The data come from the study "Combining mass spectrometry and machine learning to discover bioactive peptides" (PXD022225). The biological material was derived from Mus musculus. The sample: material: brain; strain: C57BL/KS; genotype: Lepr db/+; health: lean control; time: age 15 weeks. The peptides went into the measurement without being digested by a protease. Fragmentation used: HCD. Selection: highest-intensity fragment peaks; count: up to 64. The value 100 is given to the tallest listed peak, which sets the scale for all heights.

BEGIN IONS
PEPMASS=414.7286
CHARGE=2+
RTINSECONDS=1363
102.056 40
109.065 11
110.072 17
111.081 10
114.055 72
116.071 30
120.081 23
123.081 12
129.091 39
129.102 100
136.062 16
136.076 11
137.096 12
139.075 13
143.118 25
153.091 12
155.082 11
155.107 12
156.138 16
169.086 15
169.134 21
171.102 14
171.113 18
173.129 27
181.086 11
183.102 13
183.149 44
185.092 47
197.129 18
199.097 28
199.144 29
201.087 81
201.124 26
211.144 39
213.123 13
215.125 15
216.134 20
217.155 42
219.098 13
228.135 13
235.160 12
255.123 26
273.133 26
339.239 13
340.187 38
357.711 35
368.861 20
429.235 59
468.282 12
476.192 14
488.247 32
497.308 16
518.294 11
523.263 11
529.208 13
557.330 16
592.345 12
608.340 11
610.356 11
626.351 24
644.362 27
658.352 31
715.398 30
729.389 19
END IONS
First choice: [Acetyl]-AASKPIEA - almost certain, 99%
Calculated monoisotopic mass: 827.4389 Da
Error: +4.5 ppm
Bonds covered: 5 of 7
Assigned peaks: E immonium (102.056) | b1+ (114.055) | b2+ (185.092) | y2-H2O+ (201.087) | y2+ (219.098) | int KPI (339.239) | int PIE (340.187) | y4+ (429.235) | int KPIE (468.282) | y5+ (557.330) | b6-H2O+ (592.345) | b6+ (610.356) | y6-H2O+ (626.351) | y6+ (644.362) | y7+ (715.398)